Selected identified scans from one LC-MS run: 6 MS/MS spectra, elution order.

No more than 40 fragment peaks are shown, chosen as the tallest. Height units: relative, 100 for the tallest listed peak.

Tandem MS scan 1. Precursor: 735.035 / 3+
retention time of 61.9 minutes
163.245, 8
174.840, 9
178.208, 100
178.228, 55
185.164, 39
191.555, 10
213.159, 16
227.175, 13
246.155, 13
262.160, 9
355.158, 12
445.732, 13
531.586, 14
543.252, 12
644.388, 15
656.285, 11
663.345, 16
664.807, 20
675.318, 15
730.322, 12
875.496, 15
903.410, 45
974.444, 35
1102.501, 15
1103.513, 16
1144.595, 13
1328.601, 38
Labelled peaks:
ion	m/z
y_2	246.155
y_5	675.318
y_7	903.410
y_8	974.444
y_9	1102.501
y_11	1328.601
y_11++	664.807
b_2	213.159
b_7	875.496
y_11-NH3++	656.285
a_2	185.164
internal PEQ	355.158
y_9 13C	1103.513
First choice: LVSK(+114.04)SVFPEQANNNEWAR
Confidence: 0.90
PTMs: a diglycine remnant of ubiquitin on K4 | Bonds covered: 7 of 17 | Protein match: 26S proteasome non-ATPase regulatory subunit 3 (PSMD3, O43242) | Residues whose order the peaks leave open: L1-V2, S3-F7, P8-E9, N14-W16, A17-R18

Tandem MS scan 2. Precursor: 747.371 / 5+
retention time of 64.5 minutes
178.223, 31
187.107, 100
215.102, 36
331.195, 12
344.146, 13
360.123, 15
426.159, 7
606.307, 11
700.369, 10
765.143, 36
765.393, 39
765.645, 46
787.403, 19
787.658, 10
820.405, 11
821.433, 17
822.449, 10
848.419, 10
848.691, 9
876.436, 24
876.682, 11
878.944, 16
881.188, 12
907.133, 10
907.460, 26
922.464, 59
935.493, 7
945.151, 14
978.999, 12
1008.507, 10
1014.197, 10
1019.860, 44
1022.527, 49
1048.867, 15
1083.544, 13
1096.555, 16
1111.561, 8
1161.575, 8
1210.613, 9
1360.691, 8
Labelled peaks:
ion	m/z
y_5	606.307
y_12++	700.369
y_13++	821.433
y_14++	878.944
y_15++	922.464
y_16++	978.999
y_17++	1022.527
y_23+++	907.133
y_26+++	1019.860
y_27+++	1048.867
y_29+++	1111.561
b_2	215.102
b_3	344.146
a_2	187.107
y_23+++ 13C	907.460
First choice: DVEGSTSPQIGDKVEFSISDK(+114.04)QRPGQQVATC(+57.02)VR
Confidence: 0.90
PTMs: a diglycine remnant of ubiquitin on K21 and carbamidomethylation on C31 | Bonds covered: 13 of 32 | Protein match: Cold shock domain-containing protein E1 (CSDE1, O75534) | Residues whose order the peaks leave open: D1-V2, S5-T6, P8-I10, G11-F16, Q22-V28, A29-R33

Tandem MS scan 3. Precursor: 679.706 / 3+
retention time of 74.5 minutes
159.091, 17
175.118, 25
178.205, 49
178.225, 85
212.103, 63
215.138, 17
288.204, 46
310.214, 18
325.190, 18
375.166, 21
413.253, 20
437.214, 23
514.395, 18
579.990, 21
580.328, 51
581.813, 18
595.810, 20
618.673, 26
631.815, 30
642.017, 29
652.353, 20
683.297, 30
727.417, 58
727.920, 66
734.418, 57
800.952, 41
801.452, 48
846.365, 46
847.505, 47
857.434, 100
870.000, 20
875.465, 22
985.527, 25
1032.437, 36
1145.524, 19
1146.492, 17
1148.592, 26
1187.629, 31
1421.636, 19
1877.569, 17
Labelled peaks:
ion	m/z
y_1	175.118
y_2	288.204
y_6	734.418
y_7	847.505
y_12++	727.417
y_13++	800.952
y_14+++	579.990
b_4	437.214
b_10++	595.810
b_11++	652.353
b_15++	875.465
internal GK(+114.04)L	413.253
y_12++ 13C	727.920
y_13++ 13C	801.452
First choice: LADHFGGK(+114.04)LHLGFIEIR
Confidence: 0.90
PTMs: a diglycine remnant of ubiquitin on K8 | Bonds covered: 7 of 16 | Protein match: Putative RNA-binding protein Luc7-like 2 (LUC7L2, Q9Y383) | Residues whose order the peaks leave open: L1-D3, G6-H10, G12-E15

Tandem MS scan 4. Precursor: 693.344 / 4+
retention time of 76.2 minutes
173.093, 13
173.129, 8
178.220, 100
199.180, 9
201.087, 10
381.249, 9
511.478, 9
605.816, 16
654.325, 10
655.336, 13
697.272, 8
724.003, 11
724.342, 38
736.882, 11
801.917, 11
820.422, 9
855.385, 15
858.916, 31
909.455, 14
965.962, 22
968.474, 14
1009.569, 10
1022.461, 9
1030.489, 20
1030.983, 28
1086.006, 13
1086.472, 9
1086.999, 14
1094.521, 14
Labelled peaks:
ion	m/z
y_7	855.385
y_8	968.474
y_9++	605.816
y_10++	655.336
y_11++	736.882
y_13++	858.916
y_15++	965.962
y_16++	1030.489
y_17++	1094.521
b_2	201.087
y_17-NH3++	1086.006
a_2	173.093
y_16++ 13C	1030.983
First choice: EALLGVQEDVDEYVK(+114.04)LGHEEQQK
Confidence: 0.90
PTMs: a diglycine remnant of ubiquitin on K15 | Bonds covered: 10 of 22 | Protein match: Reticulocalbin-2 (RCN2, Q14257) | Residues whose order the peaks leave open: E1-A2, L3-V6, D9-V10, D11-E12, G17-K23

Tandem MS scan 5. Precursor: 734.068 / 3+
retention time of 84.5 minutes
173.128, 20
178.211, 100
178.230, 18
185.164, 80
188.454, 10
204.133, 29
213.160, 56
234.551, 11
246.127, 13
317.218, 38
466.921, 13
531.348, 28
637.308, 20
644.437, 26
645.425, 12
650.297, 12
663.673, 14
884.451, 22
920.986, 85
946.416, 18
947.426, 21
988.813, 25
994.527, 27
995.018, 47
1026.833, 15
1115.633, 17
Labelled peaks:
ion	m/z
y_2	204.133
y_3	317.218
y_5	531.348
y_6	644.437
y_10	1115.633
y_16++	920.986
y_17++	994.527
b_2	213.160
a_2	185.164
First choice: VIFPAAEDK(+114.04)DQDLITIIGK
Confidence: 0.90
PTMs: a diglycine remnant of ubiquitin on K9 | Bonds covered: 7 of 18 | Protein match: Vigilin (HDLBP, Q00341) | Residues whose order the peaks leave open: V1-I2, P4-K9, D10-L13, T15-I16, G18-K19

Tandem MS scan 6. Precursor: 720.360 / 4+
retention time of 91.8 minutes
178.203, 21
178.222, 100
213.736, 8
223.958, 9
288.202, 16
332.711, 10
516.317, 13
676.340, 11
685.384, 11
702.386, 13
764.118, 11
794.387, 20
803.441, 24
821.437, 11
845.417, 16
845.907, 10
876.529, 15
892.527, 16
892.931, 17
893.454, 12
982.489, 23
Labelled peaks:
ion	m/z
y_2	288.202
y_4	516.317
y_5	702.386
y_6	803.441
y_10++	676.340
b_14++	892.931
First choice: YSVDK(+114.04)SLSHPWLQEYQTWLDLR
Confidence: 0.90
PTMs: a diglycine remnant of ubiquitin on K5 | Bonds covered: 6 of 21 | Protein match: Serine/threonine-protein kinase D2 (PRKD2, Q9BZL6) | Residues whose order the peaks leave open: Y1-L12, Q13-E14, Y15-Q16, L19-D20, L21-R22

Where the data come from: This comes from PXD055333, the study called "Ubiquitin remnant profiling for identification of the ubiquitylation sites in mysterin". Taxon: Homo sapiens. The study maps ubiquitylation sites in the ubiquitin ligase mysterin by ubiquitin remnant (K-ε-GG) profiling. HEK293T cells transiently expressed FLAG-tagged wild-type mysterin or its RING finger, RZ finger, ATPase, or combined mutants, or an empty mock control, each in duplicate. Protease used: trypsin. Spectra were recorded on Orbitrap Fusion Lumos using HCD fragmentation.